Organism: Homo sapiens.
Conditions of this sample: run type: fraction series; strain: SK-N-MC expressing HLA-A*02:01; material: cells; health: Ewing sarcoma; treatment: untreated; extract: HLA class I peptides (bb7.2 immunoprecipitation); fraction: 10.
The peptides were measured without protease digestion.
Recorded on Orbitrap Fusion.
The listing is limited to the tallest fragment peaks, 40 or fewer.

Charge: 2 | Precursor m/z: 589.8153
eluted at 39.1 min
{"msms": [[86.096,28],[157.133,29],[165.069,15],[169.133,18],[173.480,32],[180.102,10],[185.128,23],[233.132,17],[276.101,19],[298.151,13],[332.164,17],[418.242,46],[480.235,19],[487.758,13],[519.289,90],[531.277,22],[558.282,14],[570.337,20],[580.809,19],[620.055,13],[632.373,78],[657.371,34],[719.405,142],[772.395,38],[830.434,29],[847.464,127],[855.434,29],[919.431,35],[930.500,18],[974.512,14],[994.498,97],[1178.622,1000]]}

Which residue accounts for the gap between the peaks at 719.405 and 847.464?
Taking the difference yields 128.059, in agreement with glutamine (Q), residue mass 128.059.

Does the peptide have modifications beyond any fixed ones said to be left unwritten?
Yes. Present: oxidation on M3.

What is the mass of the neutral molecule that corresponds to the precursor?
By the relation M = (m/z − 1.00728) × 2, M is 1177.616 Da.

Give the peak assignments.
immonium L/I (86.096) | a2 (157.133) | b2 (185.128) | b3 (332.164) | y4 (418.242) | b9 2+ (487.758) | y5 (519.289) | b10 2+ (531.277) | precursor-H2O 2+ (580.809) | y6 (632.373) | y7 (719.405) | y8-NH3 (830.434) | y8 (847.464) | y9-CH4SO (930.500) | b9 (974.512) | y9 (994.498) | precursor (1178.622)

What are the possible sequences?
ALM[Oxidation]QSITGRSV
Estimated probability: 0.99
Runners-up: none

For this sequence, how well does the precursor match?
Theoretical m/z = 589.8135, thus error = +3.0 ppm.

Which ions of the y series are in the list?
y4, y5, y6, y7, y8 and y9.

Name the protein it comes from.
TATA-box-binding protein-associated factor 11-like protein 12 (TAF11L12, A0A1W2PPW3), residues 123 to 133 (shared; other genes: 1).

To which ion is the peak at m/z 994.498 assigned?
Ion: y9. m/z: 994.498. Corresponds to the last 9 residues (MQSITGRSV), charge 1+.